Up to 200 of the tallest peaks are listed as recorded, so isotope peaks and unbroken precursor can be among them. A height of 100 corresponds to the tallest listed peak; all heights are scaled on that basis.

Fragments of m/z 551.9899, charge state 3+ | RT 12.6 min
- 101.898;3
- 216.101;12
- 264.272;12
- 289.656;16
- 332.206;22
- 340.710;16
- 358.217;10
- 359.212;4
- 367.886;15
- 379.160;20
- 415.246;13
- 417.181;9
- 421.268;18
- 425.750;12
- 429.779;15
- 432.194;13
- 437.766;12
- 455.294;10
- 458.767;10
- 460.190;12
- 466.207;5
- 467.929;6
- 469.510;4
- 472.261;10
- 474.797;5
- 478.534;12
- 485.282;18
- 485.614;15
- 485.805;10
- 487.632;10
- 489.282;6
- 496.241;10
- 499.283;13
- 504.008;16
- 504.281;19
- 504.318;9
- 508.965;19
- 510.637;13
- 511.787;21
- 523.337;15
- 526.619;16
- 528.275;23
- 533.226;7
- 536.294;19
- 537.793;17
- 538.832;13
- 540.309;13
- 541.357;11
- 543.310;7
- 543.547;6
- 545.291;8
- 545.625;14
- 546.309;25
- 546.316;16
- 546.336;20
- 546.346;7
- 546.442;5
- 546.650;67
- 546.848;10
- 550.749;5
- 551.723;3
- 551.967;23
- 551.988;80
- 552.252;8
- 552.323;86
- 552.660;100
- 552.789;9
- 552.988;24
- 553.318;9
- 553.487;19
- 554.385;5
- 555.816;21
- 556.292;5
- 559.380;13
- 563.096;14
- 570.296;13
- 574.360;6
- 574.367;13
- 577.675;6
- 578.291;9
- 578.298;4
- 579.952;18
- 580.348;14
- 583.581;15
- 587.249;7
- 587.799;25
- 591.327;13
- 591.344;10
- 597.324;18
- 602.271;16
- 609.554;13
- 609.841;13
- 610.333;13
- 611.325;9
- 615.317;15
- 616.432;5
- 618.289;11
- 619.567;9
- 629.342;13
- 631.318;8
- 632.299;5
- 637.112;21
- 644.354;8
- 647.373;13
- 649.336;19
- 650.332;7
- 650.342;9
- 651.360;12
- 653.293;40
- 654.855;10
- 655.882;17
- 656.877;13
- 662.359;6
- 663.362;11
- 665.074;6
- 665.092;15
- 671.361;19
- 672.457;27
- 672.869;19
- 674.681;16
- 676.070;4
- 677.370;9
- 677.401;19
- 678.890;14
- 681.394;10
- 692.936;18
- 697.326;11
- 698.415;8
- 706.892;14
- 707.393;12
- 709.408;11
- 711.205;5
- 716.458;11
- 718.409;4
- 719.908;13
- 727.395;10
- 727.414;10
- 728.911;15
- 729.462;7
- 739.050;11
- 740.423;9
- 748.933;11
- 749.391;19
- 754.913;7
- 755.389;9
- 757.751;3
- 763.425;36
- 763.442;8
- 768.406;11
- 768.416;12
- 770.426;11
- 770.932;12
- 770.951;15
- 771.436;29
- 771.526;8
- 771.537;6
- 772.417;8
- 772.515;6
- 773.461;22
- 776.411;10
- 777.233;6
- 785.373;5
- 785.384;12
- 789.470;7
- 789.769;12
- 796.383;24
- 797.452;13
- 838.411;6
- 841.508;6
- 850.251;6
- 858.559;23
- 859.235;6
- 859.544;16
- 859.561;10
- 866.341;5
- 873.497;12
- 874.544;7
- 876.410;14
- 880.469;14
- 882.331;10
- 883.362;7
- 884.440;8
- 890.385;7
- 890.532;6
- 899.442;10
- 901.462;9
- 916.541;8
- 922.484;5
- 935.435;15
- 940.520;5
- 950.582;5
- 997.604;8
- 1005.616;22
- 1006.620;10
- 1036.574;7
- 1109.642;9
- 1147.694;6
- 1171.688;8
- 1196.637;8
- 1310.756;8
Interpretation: KSQYAAFSVGRKKAL - high, 99%
Modifications: none
Formula: C75H124N22O20
Matched intensity: 25%
Backbone bonds with an ion: 10 of 14
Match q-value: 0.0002
Neutral mass: 1652.948 Da
Fragment matches:
289.656 → b5++
421.268 → y8-NH3++
429.779 → y8++
538.832 → y10++
546.309 → precursor-NH3+++
551.988 → precursor+++
552.323 → precursor+++ isotope
552.660 → precursor+++ 2nd isotope
574.360 → y11++
578.291 → b5
631.318 → b6-H2O
632.299 → b6-NH3
647.373 → y12-NH3++
649.336 → b6
650.342 → b6 isotope
655.882 → y12++
662.359 → b12++
672.457 → y6
719.908 → y13++
754.913 → y14-NH3++
763.425 → y14++
768.406 → a7
771.526 → y7
796.383 → b7
841.508 → y8-NH3
858.559 → y8
859.561 → y8 isotope
1005.616 → y9
1006.620 → y9 isotope
1147.694 → y11
1310.756 → y12

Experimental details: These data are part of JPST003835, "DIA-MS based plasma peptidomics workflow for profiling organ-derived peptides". Organism(s): Mus musculus. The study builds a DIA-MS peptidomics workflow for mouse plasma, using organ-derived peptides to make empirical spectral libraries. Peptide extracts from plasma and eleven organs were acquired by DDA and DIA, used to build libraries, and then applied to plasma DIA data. Conditions of this sample: material: liver; extract: endogenous peptide extract. There was no protease digestion in this experiment. Spectrometer: timsTOF HT.